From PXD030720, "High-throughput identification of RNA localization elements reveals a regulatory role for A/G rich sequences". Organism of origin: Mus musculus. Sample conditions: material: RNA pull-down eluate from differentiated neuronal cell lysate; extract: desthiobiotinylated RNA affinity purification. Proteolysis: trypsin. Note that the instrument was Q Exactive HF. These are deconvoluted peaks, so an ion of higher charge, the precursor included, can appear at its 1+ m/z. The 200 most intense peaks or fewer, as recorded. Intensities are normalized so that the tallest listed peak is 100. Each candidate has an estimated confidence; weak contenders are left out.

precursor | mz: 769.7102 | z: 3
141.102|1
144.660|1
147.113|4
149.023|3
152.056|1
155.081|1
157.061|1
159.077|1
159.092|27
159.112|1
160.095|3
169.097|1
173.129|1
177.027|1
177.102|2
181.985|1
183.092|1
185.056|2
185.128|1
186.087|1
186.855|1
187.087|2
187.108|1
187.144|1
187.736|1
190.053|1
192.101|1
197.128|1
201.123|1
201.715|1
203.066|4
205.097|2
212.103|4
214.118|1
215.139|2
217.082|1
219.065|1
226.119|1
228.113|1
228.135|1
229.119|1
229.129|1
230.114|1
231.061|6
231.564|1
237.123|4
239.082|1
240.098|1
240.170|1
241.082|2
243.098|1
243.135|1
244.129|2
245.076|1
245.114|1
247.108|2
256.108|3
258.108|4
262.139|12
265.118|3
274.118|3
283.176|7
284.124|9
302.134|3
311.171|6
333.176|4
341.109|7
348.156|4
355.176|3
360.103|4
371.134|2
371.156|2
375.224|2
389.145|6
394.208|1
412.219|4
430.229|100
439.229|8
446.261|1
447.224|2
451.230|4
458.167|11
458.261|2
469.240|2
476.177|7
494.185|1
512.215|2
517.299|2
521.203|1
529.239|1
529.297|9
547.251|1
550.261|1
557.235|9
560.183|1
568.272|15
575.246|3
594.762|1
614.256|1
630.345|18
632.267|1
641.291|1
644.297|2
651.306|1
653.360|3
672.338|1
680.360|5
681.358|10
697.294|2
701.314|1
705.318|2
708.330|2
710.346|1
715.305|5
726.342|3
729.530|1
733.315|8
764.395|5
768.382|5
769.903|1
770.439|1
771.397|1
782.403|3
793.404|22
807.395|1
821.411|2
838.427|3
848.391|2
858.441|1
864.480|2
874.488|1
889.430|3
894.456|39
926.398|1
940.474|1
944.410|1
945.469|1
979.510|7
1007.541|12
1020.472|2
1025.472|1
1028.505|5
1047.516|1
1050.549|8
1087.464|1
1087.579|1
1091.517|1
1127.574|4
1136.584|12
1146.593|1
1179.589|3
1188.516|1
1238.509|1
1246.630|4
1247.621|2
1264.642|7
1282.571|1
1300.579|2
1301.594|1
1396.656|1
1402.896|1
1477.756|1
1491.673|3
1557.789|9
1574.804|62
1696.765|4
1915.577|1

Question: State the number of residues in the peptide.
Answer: The peptide is 22 residues long.

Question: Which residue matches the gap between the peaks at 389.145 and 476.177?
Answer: Subtraction gives 87.032, which matches the residue mass of serine (S) (87.032).

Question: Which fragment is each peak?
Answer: 430.229 [y4], 1574.804 [y15], 894.456 [y8], 159.092 [imm(W)], 793.404 [y7], 630.345 [y6], 568.272 [PGGVQE internal], 1136.584 [y10], 262.139 [y2], 1007.541 [y9], 458.167 [b4-H2O], 284.124 [PAD internal], 557.235 [b5-H2O], 529.297 [y5], 1557.789 [y15-NH3], 733.315 [b7], 439.229 [PGGVQ internal], 476.177 [b4], 1264.642 [y11], 389.145 [b3], 311.171 [PGGV internal], 715.305 [b7-H2O], 203.066 [b2], 237.123 [TY-CO internal], 412.219 [y4-H2O], 147.113 [y1], 333.176 [y3], 212.103 [PGG internal], 258.108 [QE internal], 1246.630 [y11-H2O], 274.118 [WS internal], 265.118 [TY internal], 256.108 [WS-H2O internal], 160.095 [imm(W) M+1], 838.427 [y16 2+], 575.246 [b5], 1300.579 [b13], 371.134 [b3-H2O], 185.056 [b2-H2O], 244.129 [y2-H2O], 215.139 [IT internal], 247.108 [TY-H2O internal], 705.318 [a7], 926.398 [b10-H2O], 187.108 [SV internal], 614.256 [b6-H2O], 141.102 [PA-CO internal], 159.077 [GT internal], 1477.756 [y14], 155.081 [PG internal], 197.128 [VP internal], 547.251 [a5], 159.112 [SV-CO internal], 1025.472 [b11-H2O], 240.098 [QE-H2O internal], 169.097 [PA internal], 230.114 [QE-CO internal], 632.267 [b6], 1282.571 [b13-H2O], 944.410 [b10], 201.123 [TV internal], 173.129 [TV-CO internal], 245.114 [y2-NH3], 187.144 [IT-CO internal], 228.135 [VQ internal], 243.135 [EI internal], 214.118 [GGV internal]

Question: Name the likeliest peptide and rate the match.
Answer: SDWSVGTPGGVQEITYTVPADK [very strong, 99%]

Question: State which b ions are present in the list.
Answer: b2, b3, b4, b5, b6, b7, b10 and b13.